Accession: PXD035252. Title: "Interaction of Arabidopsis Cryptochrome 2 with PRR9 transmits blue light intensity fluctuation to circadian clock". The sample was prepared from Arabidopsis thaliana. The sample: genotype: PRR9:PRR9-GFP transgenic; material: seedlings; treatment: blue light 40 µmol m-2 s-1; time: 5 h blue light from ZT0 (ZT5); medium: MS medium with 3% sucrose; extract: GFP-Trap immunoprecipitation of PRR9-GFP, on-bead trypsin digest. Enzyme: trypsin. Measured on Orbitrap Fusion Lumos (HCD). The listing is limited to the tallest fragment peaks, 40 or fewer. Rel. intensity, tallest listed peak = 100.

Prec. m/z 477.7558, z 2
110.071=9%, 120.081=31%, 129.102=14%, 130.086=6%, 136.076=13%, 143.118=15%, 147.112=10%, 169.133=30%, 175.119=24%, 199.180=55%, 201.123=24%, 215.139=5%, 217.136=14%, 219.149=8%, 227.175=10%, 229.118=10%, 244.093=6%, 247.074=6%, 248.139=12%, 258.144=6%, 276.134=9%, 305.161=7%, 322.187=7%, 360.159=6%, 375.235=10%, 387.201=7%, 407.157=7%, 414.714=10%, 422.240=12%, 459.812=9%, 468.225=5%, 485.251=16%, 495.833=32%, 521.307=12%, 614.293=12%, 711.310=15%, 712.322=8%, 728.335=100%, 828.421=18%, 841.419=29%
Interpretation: LLNEYFR
Estimated confidence: almost certain
Competing matches: -
Formula: C45H67N11O12 | Matched intensity: 53% | Cleavages seen: 6 of 6 | Observed mass: 953.497 Da | Stretches of unproven order: none
Peak assignments:
120.081 immonium F
136.076 immonium Y
175.119 y1
199.180 a2
227.175 b2
244.093 internal-NE
305.161 y2-NH3
322.187 y2
407.157 internal-NEY
468.225 y3-NH3
485.251 y3
614.293 y4
711.310 y5-NH3
728.335 y5
841.419 y6